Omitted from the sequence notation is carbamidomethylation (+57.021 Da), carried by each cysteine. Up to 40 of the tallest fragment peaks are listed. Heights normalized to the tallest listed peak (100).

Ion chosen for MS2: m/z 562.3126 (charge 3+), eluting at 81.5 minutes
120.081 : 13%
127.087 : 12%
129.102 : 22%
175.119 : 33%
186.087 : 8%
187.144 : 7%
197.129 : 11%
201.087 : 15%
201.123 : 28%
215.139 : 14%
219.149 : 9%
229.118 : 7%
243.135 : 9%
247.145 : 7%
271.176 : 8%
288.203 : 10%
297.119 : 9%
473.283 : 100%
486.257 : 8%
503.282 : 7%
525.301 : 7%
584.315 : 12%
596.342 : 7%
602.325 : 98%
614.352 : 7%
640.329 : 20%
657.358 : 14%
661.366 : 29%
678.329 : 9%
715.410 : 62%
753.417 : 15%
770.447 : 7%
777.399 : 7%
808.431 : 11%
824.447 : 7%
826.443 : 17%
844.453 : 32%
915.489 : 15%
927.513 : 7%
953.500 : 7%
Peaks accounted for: 175.119 (y1 +R) | 288.203 (y2 +L) | 473.283 (y4 +GQ) | 602.325 (y5 +E) | 715.410 (y6 +L) | 844.453 (y7 +E) | 915.489 (y8 +A) | 229.118 (b2 +DL) | 486.257 (b4 +KE) | 657.358 (b5 +K[Carbamyl]) | 770.447 (b6 +L) | 271.176 (y2-NH3) | 584.315 (y5-H2O) | 826.443 (y7-H2O) | 640.329 (b5-NH3) | 753.417 (b6-NH3) | 824.447 (b7-NH3) | 953.500 (b8-NH3) | 201.123 (a2) | 186.087 (internal GQ) | 201.087 (internal AE) | 215.139 (internal EL-CO) | 243.135 (internal EL)
Putative IDs:
1) DLKEK[Carbamyl]LAELEGQLR (90%)
Mods: carbamylation on K5 | Elemental formula: C72H125N21O25 | Error: +0.2 ppm | From protein: Myosin motor domain-containing protein (DPMN_026642, A0A9D4RDQ0) | Residues: 1689-1702 | Protein's organism: Dreissena polymorpha | Neutral mass: 1683.916 Da

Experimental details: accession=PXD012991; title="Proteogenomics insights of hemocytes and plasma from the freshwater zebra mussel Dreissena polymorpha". The origin of the sample is Dreissena polymorpha. Enzyme: trypsin. Measurements were performed with Q Exactive as the instrument.